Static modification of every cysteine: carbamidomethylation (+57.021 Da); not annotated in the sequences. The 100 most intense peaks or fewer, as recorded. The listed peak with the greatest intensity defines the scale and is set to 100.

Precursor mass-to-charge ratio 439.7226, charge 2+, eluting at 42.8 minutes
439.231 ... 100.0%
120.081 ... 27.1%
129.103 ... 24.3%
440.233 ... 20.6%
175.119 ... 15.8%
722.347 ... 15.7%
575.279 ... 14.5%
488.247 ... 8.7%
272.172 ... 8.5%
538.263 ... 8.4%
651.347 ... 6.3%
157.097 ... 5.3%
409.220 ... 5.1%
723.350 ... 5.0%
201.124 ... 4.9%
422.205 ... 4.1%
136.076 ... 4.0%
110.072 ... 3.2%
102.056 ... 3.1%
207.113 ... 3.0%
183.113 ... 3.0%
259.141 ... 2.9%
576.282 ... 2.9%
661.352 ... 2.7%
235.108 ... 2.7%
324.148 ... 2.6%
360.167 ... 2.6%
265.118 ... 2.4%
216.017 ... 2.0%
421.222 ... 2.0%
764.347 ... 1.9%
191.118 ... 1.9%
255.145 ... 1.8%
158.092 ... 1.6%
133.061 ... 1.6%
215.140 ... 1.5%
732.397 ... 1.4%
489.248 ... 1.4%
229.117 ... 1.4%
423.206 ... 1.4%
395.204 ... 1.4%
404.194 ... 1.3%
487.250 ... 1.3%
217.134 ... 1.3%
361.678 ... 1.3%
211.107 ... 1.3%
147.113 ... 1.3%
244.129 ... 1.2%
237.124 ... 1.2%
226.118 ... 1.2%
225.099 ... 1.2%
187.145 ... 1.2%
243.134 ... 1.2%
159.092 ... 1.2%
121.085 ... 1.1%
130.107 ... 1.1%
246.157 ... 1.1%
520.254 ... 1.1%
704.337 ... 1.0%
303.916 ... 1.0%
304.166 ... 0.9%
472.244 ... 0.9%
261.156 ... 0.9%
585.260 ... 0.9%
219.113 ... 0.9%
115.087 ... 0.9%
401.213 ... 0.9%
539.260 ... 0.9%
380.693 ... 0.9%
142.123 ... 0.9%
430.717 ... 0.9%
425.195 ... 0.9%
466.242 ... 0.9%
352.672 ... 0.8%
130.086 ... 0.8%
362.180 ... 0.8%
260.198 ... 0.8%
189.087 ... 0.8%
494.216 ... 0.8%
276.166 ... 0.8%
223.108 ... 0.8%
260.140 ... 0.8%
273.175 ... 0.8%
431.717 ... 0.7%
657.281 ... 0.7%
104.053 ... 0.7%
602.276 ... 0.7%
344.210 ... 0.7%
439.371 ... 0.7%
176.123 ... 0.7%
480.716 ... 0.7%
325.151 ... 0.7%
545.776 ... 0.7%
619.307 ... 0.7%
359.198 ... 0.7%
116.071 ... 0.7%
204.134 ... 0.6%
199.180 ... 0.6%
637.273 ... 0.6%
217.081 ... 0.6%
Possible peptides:
#1 GVFSSEPR (confidence 0.99)
Chemical formula: C38H59N11O13; Calculated monoisotopic mass: 877.4294 Da; Matched intensity: 40%; Cleavages seen: 6 of 7; Protein match: Synemin (Synm, Q70IV5); Residues: 939-946
What each peak is: 120.081 (imm F), 129.103 (a2), 175.119 (y1), 722.347 (y6), 575.279 (y5), 488.247 (y4), 272.172 (y2), 157.097 (b2), 723.350 (y6 isotope), 102.056 (imm E), 207.113 (int FS-CO), 576.282 (y5 isotope), 235.108 (int FS), 255.145 (y2-NH3), 158.092 (y1-NH3), 489.248 (y4 isotope), 361.678 (y6++), 121.085 (imm F isotope), 130.107 (a2 isotope), 304.166 (b3), 401.213 (y3), 430.717 (precursor-H2O++), 352.672 (y6-H2O++), 362.180 (y6++ isotope), 189.087 (int SE-CO), 273.175 (y2 isotope), 176.123 (y1 isotope), 217.081 (int SE)

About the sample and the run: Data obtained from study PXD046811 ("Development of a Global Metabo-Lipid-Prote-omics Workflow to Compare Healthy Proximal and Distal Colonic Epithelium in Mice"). Source species: Mus musculus. Sample details: genotype: wild type; health: healthy. The digestion used trypsin. These are HCD spectra acquired on Q Exactive HF-X.